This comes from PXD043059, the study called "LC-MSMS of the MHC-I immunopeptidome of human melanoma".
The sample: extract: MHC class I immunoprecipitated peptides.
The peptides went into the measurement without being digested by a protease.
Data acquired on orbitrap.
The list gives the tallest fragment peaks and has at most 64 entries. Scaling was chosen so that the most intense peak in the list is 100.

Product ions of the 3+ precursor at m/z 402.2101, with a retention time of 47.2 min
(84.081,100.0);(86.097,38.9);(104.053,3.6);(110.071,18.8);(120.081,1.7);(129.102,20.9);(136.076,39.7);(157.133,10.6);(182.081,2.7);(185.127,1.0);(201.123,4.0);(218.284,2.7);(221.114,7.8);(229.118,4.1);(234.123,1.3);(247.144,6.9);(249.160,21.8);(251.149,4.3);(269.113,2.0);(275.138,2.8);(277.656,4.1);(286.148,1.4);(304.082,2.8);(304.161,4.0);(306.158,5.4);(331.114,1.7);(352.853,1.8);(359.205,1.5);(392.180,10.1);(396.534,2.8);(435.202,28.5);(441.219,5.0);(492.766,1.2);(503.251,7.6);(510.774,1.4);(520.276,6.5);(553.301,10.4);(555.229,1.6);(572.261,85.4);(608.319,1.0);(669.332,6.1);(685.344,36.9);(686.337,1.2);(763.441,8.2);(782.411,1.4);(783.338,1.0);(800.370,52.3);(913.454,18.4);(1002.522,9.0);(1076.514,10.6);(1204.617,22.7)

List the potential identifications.
KYLDIHERM
How sure: 99%

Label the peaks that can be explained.
K-NH3 immonium: 84.081
L/I immonium: 86.097
M immonium: 104.053
H immonium: 110.071
Y immonium: 136.076
int LD-CO: 201.123
int LD: 229.118
int IH: 251.149
b2-NH3: 275.138
y2: 306.158
y6-NH3 2+: 392.180
prec-NH3 3+: 396.534
y3: 435.202
b4-NH3: 503.251
b4: 520.276
y4-NH3: 555.229
y4: 572.261
y5: 685.344
y6-NH3: 783.338
y6: 800.370
y7: 913.454
y8: 1076.514
prec: 1204.617

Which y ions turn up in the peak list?
y2, y3, y4, y5, y6, y7 and y8.